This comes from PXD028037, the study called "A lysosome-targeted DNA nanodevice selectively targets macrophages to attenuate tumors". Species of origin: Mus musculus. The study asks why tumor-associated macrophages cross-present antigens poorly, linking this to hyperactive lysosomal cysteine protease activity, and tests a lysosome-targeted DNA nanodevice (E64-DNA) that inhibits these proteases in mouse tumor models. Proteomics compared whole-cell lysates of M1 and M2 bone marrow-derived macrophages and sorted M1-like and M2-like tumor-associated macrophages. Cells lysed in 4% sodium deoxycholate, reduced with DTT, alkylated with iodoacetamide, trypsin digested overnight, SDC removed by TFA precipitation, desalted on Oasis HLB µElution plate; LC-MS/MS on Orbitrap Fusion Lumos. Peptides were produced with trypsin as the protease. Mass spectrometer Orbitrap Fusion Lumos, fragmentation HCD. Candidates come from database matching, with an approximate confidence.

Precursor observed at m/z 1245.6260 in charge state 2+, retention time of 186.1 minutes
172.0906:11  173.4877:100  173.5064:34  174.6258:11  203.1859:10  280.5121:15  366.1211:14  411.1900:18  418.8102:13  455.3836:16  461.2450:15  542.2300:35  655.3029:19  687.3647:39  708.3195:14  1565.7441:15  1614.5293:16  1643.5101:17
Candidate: (-17.03)-QEGLMISASLLSEGYLQPAGDLSK 60%; alternatively something unlisted 40%
Measured neutral mass: 2489.237 Da
Matched peaks:
172.0906:11(?)  173.4877:100(?)  173.5064:34(?)  174.6258:11(?)  203.1859:10(?)  280.5121:15(?)  366.1211:14(?)  411.1900:18(b4)  418.8102:13(?)  455.3836:16(?)  461.2450:15(?)  542.2300:35(b5)  655.3029:19(b6)  687.3647:39(y7)  708.3195:14(?)  1565.7441:15(?)  1614.5293:16(?)  1643.5101:17(?)